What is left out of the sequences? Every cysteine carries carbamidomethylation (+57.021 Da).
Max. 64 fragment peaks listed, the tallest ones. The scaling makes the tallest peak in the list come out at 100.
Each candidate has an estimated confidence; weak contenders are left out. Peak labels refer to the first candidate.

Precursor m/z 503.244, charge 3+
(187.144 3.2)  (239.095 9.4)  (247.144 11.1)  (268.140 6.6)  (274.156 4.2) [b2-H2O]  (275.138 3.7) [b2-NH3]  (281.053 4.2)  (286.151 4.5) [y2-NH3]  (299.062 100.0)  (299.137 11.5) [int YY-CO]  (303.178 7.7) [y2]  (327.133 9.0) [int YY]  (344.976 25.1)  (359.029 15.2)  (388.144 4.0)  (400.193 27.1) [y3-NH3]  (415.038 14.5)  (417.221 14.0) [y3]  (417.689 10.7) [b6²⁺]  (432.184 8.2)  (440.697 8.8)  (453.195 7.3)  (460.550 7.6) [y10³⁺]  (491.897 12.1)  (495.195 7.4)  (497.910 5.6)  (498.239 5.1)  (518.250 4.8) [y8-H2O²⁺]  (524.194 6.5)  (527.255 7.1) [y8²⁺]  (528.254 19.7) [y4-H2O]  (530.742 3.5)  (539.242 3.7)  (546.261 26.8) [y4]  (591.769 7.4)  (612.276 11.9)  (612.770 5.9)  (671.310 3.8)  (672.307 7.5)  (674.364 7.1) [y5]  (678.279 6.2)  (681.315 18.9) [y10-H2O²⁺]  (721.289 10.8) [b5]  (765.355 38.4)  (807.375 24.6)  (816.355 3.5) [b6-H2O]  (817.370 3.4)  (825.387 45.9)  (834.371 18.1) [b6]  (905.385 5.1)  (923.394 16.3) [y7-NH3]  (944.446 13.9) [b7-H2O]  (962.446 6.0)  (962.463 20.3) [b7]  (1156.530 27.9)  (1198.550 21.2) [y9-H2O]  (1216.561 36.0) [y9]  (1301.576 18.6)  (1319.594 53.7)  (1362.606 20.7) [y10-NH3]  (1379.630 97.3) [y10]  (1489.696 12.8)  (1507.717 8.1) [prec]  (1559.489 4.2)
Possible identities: {"KYYLDLKENQR + a calcium ion in place of two protons (+37.947 Da) (site open)": "good"}

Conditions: The biological material was derived from Homo sapiens. The sample: strain: Jurkat Flp-In T-REx; material: GFP-trap immunoprecipitate from cell lysate. Protease for the digest: trypsin. Spectra from Q Exactive. The peak lists were processed by MaxQuant, which moves fragments of known charge to their 1+ m/z.